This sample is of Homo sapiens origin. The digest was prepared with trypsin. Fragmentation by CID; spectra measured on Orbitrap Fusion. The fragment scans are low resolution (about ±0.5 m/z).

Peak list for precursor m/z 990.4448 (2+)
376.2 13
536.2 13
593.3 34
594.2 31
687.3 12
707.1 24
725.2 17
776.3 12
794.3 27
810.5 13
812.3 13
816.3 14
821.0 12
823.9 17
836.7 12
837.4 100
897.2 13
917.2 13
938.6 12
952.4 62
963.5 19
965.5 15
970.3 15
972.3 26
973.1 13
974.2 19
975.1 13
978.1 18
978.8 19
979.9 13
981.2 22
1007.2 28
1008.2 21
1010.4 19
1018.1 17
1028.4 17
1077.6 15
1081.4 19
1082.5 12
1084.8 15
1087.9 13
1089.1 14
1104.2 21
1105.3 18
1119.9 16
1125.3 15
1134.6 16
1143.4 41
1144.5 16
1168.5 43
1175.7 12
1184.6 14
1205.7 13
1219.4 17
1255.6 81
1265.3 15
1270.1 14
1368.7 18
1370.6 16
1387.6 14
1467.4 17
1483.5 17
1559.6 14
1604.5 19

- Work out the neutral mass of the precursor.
  1978.875 Da, calculated as (m/z − 1.00728) × 2.

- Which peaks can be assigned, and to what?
  376.2 y1; 536.2 y2; 593.3 y3; 837.4 y5; 952.4 y6; 1081.4 y7; 1168.5 y8; 1255.6 y9; 1368.7 y10; 1483.5 y11; 823.9 y12^2; 725.2 b6; 812.3 b7; 1028.4 b9; 1143.4 b10; 1387.6 b12; 1604.5 b14; 794.3 b7-H2O; 1010.4 b9-H2O; 1125.3 b10-H2O; 1082.5 y7 isotope; 1144.5 b10 isotope

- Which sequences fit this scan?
  EGFYDLSSEDPFGC[Carbamidomethyl]K[TMT6plex]
How sure: 0.99

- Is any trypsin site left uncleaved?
  Missed cleavages: none.

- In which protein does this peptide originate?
  Laminin subunit beta-1 (LAMB1, P07942), residues 442 to 456.

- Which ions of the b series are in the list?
  b6, b7, b9, b10, b12 and b14.

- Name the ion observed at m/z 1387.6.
  m/z 1387.6 is b12: the first 12 residues (EGFYDLSSEDPF), charge 1+.